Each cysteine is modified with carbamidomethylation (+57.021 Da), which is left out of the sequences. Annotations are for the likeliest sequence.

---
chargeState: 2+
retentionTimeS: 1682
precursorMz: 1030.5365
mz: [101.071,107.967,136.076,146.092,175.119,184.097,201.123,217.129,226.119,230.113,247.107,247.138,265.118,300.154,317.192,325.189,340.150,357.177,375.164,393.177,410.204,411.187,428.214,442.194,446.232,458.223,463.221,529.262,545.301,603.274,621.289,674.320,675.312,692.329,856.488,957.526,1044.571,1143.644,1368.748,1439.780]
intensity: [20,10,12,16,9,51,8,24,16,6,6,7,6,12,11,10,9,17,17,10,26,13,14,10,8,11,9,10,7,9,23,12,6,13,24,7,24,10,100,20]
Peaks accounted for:
175.119: y1 +R
317.192: y3 +AA
446.232: y4 +E
545.301: y5 +V
856.488: y8 +PTL
957.526: y9 +T
1044.571: y10 +S
1143.644: y11 +V
1368.748: y13 +PQ
1439.780: y14 +A
265.118: b2 +YT
393.177: b3 +Q
621.289: b4 +K(succ)
692.329: b5 +A
247.107: b2-18
375.164: b3-18
603.274: b4-18
674.320: b5-18
226.119: internal-PQ
230.113: internal-TQ
300.154: internal-K(succ)A
325.189: internal-PQV
357.177: internal-QK(succ)
428.214: internal-QK(succ)A
458.223: internal-TQK(succ)
529.262: internal-TQK(succ)A
101.071: imm Q
136.076: imm Y
Peptide call: YTQK(succ)APQVSTPTLVEAAR, probability 99%
Molecular formula: C90H146N24O31 | Calculated mass: 2059.0586 Da | Share of listed intensity explained: 70% | Backbone bonds with an ion: 12 of 17 | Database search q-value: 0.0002 | Organism: Mus musculus | Measured neutral mass: 2059.058 Da | Order not fixed by the main ion series: Y1-T2, P6-Q7, P11-L13

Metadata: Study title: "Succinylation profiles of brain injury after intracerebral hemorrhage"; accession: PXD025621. The sample was taken from Mus musculus. Digestion of the proteins employed trypsin. Acquired on Q Exactive HF with HCD.